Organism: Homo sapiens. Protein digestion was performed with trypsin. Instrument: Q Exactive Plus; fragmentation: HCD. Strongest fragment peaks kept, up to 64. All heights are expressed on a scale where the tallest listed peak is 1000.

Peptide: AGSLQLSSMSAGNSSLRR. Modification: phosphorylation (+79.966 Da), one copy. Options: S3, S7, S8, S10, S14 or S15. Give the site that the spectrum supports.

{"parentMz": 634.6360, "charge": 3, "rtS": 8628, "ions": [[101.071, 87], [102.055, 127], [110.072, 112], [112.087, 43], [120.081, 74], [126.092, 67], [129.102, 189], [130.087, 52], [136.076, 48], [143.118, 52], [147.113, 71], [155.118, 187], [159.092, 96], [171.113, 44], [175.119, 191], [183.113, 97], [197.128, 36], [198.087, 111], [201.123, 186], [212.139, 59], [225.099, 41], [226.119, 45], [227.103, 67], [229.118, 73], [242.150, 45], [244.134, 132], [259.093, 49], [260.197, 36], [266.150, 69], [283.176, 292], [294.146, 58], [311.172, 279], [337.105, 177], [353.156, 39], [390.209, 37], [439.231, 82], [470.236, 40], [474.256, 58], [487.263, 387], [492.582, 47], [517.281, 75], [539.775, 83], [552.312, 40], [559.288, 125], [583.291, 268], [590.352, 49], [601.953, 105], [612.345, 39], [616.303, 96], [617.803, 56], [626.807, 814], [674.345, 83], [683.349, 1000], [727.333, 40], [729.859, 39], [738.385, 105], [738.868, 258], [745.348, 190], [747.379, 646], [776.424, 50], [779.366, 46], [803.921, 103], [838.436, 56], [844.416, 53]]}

Modification site S3, peptide AGS[+79.9663]LQLSSMSAGNSSLRR. Ion evidence (y12++ at 626.807, y13++ at 683.349 and y14++ at 747.379) fits S3, not S7. Agreement with y12++ at 626.807, y13++ at 683.349 and y14++ at 747.379 is found for S3 but not for S8. A fit to y12++ at 626.807, y13++ at 683.349 and y14++ at 747.379 is obtained with S3 and not with S10.

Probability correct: 99%
Annotation: 175.119 y1; 474.256 y9++; 539.775 y10++; 583.291 y11++; 626.807 y12++; 683.349 y13++; 747.379 y14++; 803.921 y15++; 617.803 y12-H2O++; 674.345 y13-H2O++; 738.868 y14-NH3++; 838.436 y16-H3PO4++; 198.087 b3-H3PO4; 311.172 b4-H3PO4; 439.231 b5-H3PO4; 552.312 b6-H3PO4; 101.071 a2; 183.113 internal-LS-H2O; 201.123 internal-LS; 242.150 internal-LQ; 112.087 Imm-R-NH3